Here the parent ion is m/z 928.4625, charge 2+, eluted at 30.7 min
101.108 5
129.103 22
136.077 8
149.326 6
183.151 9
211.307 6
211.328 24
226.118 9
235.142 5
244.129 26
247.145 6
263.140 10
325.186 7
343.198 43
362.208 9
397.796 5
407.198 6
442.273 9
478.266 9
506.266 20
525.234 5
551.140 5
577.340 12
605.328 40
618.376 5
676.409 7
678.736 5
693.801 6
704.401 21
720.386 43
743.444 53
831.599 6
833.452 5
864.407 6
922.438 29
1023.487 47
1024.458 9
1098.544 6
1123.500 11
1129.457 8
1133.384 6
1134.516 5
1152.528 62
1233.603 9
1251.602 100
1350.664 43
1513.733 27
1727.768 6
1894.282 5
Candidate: KDVYVVETSDSAAGMRK [99%]
Chemical formula: C78H130N22O28S | Protein match: Glycine reductase complex component B gamma subunit (Selenocysteine) (grdB, Q185M3) | Measured neutral mass: 1854.910 Da
Peak labels: 101.11 (a1); 129.10 (y1-H2O); 136.08 (imm(Y)); 226.12 (b2-H2O); 244.13 (b2); 263.14 (int. VY); 325.19 (b3-H2O); 343.20 (b3); 362.21 (int. VYV); 478.27 (a4); 506.27 (b4); 605.33 (b5); 704.40 (b6); 720.39 (y7); 833.45 (b7); 864.41 (y16 2+); 922.44 (y9); 1023.49 (y10); 1134.52 (y11-H2O); 1152.53 (y11); 1233.60 (y12-H2O); 1251.60 (y12); 1350.66 (y13); 1513.73 (y14)

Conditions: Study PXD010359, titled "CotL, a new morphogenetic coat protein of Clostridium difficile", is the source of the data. The sample originates from Clostridioides difficile 630. Sample conditions: strain: 630; material: spores; extract: total spore proteins, urea 8 M. The enzyme used for digestion was trypsin. MS instrument: Q Exactive HF | fragmentation: HCD.